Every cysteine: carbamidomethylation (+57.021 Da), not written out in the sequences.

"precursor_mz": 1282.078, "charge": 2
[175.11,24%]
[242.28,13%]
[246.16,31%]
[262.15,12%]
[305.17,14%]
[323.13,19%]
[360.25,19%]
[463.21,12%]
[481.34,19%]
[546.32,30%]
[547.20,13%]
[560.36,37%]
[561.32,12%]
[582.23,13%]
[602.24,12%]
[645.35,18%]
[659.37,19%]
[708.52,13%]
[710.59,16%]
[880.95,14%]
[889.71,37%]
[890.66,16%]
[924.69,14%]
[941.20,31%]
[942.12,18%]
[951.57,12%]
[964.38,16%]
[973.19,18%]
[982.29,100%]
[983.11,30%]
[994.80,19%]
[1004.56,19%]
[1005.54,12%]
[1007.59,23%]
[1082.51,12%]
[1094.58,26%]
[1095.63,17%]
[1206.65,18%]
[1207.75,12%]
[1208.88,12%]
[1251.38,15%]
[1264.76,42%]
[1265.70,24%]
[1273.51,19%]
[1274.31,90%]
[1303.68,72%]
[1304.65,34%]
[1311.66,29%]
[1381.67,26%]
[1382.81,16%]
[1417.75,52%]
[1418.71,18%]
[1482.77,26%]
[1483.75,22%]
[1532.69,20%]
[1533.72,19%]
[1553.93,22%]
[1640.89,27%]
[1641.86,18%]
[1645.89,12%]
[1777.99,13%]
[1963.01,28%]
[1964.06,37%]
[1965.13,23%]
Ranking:
- LQGSEATSGSLDNPSDTEEVGEGGAR [90%]
PTMs: none | Explained intensity: 30% | Bond coverage: 12 of 25 | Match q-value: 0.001 | Precursor neutral mass: 2562.141 Da
Identified fragments: y1 = 175.11, y2 = 246.16, y4 = 360.25, y6 = 546.32, y7 = 645.35, y10 = 1004.56, y12 = 1206.65, y13 = 1303.68, y14 = 1417.75, y15 = 1532.69, y16 = 1645.89, b2 = 242.28, a7 = 659.37, y6 isotope = 547.20, y10 isotope = 1005.54, y12 isotope = 1207.75, y13 isotope = 1304.65, y14 isotope = 1418.71, y15 isotope = 1533.72

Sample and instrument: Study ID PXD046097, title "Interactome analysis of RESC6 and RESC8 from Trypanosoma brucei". The sample was obtained from Trypanosoma brucei. Sample conditions: strain: procyclic form 29-13; material: mitochondrial extract; extract: streptavidin pulldown of biotinylated proteins; genotype: RESC8-TurboID, RESC14 RNAi. The digestion used trypsin. The instrument in this experiment was Orbitrap Fusion Lumos; ions were fragmented by HCD. Expect fragment mass errors of up to 0.5 m/z.